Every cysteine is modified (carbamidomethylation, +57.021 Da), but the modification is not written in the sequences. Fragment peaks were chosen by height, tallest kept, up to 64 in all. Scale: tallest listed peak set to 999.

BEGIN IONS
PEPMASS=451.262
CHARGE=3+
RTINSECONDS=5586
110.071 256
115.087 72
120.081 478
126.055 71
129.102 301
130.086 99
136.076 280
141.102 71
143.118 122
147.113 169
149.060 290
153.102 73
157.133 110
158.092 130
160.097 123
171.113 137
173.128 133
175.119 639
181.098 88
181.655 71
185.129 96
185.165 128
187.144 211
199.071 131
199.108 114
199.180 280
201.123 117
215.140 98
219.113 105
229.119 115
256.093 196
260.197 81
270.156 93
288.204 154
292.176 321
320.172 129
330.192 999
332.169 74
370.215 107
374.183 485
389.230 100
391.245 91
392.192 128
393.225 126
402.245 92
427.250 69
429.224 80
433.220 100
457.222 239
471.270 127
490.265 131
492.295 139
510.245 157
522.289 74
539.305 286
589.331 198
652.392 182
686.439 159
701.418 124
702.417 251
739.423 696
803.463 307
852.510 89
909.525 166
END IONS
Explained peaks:
110.07,imm(H)
158.09,y1-NH3
175.12,y1
199.18,a2
270.16,y4++
288.20,y2
370.22,y6++
402.25,y3
539.31,y4
589.33,b11++
652.39,y5
739.42,y6
852.51,y7
909.53,y8
Likeliest peptide: LLDTGISLHNIR
How sure: confident, 99%
Modified residues: none
Elemental formula: C59H102N18O18
Bonds covered: 8 of 11
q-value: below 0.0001
Organism: Mycobacterium tuberculosis
Precursor neutral mass: 1350.764 Da

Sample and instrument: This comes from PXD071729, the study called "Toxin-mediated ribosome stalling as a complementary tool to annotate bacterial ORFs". Source species: Mycobacterium tuberculosis H37Rv. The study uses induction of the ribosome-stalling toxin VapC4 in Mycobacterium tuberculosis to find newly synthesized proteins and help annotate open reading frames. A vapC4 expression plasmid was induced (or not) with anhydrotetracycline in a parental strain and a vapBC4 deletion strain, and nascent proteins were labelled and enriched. Protease for the digest: trypsin. The mass spectrometer used for acquisition was Orbitrap Eclipse.